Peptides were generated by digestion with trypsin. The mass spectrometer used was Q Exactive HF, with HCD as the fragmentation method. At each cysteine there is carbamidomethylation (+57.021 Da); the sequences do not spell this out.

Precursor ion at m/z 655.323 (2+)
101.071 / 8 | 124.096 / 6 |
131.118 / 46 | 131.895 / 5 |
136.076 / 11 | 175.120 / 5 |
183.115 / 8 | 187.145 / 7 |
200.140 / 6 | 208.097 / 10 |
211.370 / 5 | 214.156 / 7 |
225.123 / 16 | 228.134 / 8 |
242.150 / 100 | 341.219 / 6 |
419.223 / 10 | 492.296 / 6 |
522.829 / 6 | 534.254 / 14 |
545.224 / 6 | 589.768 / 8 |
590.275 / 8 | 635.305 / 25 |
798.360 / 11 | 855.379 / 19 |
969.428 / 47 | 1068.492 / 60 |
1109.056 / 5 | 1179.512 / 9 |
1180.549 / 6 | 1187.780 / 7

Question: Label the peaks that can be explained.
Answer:
419.223 → y4
534.254 → y5 +D
635.305 → y6 +T
798.360 → y7 +Y
855.379 → y8 +G
969.428 → y9 +N
1068.492 → y10 +V
242.150 → b2 +IQ
341.219 → b3 +V
1179.512 → y11-NH3
589.768 → y11-H2O²⁺
590.275 → y11-NH3²⁺
225.123 → b2-NH3
214.156 → a2
200.140 → internal QV-CO
228.134 → internal QV
101.071 → immonium Q
136.076 → immonium Y

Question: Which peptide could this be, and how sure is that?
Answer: IQVNGYTDNTGK
Assignment confidence: 99%

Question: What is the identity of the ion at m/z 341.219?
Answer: m/z 341.219 corresponds to b3, i.e. the first 3 residues (IQV), charge 1+.